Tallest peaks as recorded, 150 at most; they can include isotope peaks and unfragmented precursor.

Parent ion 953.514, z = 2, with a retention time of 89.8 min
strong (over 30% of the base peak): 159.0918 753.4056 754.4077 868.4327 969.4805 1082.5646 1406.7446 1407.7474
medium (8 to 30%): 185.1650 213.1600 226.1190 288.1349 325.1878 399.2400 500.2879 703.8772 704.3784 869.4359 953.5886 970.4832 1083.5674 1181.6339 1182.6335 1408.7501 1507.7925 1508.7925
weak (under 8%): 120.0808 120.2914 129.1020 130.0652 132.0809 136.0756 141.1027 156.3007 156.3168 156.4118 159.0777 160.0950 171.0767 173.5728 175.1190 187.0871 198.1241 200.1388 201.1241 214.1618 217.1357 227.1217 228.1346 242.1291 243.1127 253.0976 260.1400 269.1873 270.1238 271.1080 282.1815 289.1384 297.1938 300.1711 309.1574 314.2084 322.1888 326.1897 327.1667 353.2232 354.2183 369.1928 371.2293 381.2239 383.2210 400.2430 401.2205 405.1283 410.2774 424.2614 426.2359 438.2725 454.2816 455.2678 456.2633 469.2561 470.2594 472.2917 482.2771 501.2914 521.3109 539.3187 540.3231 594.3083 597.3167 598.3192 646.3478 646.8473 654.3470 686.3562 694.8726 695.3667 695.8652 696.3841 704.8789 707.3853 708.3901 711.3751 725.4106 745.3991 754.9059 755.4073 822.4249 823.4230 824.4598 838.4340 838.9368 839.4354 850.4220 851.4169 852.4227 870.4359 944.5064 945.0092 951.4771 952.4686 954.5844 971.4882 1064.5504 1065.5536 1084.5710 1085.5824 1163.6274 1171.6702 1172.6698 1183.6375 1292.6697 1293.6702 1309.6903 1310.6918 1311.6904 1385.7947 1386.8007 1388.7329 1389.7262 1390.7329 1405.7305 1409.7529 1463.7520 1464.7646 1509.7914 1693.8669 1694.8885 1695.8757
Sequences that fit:
1. VLWTPQVLTN(deam)GVQFFR (confident)
Modifications: deamidation on N10
Formula: C91H136N22O23
Calculated monoisotopic mass: 1905.0149 Da
Cleavages seen: 14 of 15
Fragment matches:
120.0808,imm F
159.0918,imm W
160.0950,imm W M+1
175.1190,y1
185.1650,a2
198.1241,int(PQ-CO)
200.1388,int(QV-CO)
213.1600,b2
214.1618,b2 M+1
226.1190,int(PQ)
227.1217,int(PQ) M+1
228.1346,int(QV)
260.1400,int(WT-CO)
270.1238,int(WT-H2O)
288.1349,int(WT)
289.1384,int(WT) M+1
300.1711,int(LW)
309.1574,int(TPQ-H2O)
314.2084,int(VLT)
322.1888,y2
325.1878,int(PQV)
326.1897,int(PQV) M+1
327.1667,int(TPQ)
399.2400,b3
400.2430,b3 M+1
401.2205,int(LWT)
426.2359,int(TPQV)
438.2725,int(PQVL)
469.2561,y3
470.2594,y3 M+1
472.2917,a4
482.2771,b4-H2O
500.2879,b4
501.2914,b4 M+1
539.3187,int(PQVLT)
540.3231,int(PQVLT) M+1
597.3167,y4
598.3192,y4 M+1
646.3478,y11-H2O(2+)
646.8473,y11-H2O(2+) M+1
654.3470,int(PQVLTN(deam))
694.8726,y12-H2O(2+)
695.3667,y12-NH3(2+)
695.8652,y12-NH3(2+) M+1
696.3841,y5
703.8772,y12(2+)
704.3784,y12(2+) M+1
704.8789,y12(2+) M+2
707.3853,b6-H2O
708.3901,b6-H2O M+1
745.3991,y13-H2O(2+)
753.4056,y6
754.4077,y6 M+1
755.4073,y6 M+2
838.4340,y14-H2O(2+)
838.9368,y14-H2O(2+) M+1
839.4354,y14-H2O(2+) M+2
868.4327,y7
869.4359,y7 M+1
870.4359,y7 M+2
944.5064,prec-H2O(2+)
945.0092,prec-H2O(2+) M+1
951.4771,y8-H2O
969.4805,y8
970.4832,y8 M+1
971.4882,y8 M+2
1064.5504,y9-H2O
1065.5536,y9-H2O M+1
1082.5646,y9
1083.5674,y9 M+1
1084.5710,y9 M+2
1085.5824,y9 M+3
1163.6274,y10-H2O
1181.6339,y10
1182.6335,y10 M+1
1183.6375,y10 M+2
1309.6903,y11
1310.6918,y11 M+1
1311.6904,y11 M+2
1388.7329,y12-H2O
1389.7262,y12-NH3
1390.7329,y12-NH3 M+1
1406.7446,y12
1407.7474,y12 M+1
1408.7501,y12 M+2
1409.7529,y12 M+3
1507.7925,y13
1508.7925,y13 M+1
1509.7914,y13 M+2
1693.8669,y14

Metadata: The sample comes from Mus musculus. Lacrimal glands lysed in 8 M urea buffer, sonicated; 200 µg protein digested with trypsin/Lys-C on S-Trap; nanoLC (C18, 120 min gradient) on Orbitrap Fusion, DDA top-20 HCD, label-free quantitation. Conditions of this sample: material: lacrimal gland; strain: NOR/LtJ (NOD-derived); health: Sjögren's disease model (dry eye); time: 38 weeks of age; extract: urea lysate, S-Trap tryptic digest. Peptides were generated by digestion with trypsin. Mass spectrometer: Orbitrap Fusion ETD. Fragmentation method: HCD.